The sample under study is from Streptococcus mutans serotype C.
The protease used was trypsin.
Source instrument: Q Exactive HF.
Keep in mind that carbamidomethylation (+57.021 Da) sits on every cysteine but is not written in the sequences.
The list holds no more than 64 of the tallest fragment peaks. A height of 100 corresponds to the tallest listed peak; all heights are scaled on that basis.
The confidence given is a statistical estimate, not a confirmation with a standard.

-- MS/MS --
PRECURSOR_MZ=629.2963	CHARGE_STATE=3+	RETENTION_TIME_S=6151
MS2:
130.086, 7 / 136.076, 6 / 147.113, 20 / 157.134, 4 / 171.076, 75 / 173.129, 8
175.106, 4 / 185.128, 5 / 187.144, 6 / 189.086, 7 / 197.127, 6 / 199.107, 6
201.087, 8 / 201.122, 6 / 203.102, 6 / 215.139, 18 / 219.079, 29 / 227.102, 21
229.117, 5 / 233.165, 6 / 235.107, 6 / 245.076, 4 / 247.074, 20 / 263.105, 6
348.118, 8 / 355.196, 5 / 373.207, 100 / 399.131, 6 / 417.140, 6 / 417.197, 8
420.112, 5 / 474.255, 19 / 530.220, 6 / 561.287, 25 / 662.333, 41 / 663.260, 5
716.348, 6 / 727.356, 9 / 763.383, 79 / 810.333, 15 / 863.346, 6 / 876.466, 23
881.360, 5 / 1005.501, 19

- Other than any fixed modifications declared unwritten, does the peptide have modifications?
  Yes, list deamidation on N1.

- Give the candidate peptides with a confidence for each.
  N[+0.9840]MTSLDFAEITTSTPEK
Est. probability: 98%
Other possibilities: none close

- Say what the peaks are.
  147.113: y(1), 373.207: y(3), 474.255: y(4), 561.287: y(5), 662.333: y(6), 763.383: y(7), 876.466: y(8), 1005.501: y(9), 247.074: b(2), 348.118: b(3), 663.260: b(6), 810.333: b(7), 130.086: y(1)-NH3, 355.196: y(3)-H2O, 229.117: y(4)-NH3^2, 417.140: b(4)-H2O, 219.079: a(2), 171.076: int. TS-H2O, 173.129: int. SL-CO, 175.106: int. TT-CO, 187.144: int. IT-CO, 189.086: int. TS, 197.127: int. IT-H2O, 199.107: int. TP, 201.087: int. AE, 201.122: int. SL, 203.102: int. TT, 215.139: int. IT, 227.102: int. PE, 417.197: int. TSLD

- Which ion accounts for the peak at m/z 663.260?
  The peak at m/z 663.260 comes from b(6), that is, the first 6 residues (NMTSLD), charge 1+.

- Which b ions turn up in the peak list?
  b2, b3, b6 and b7.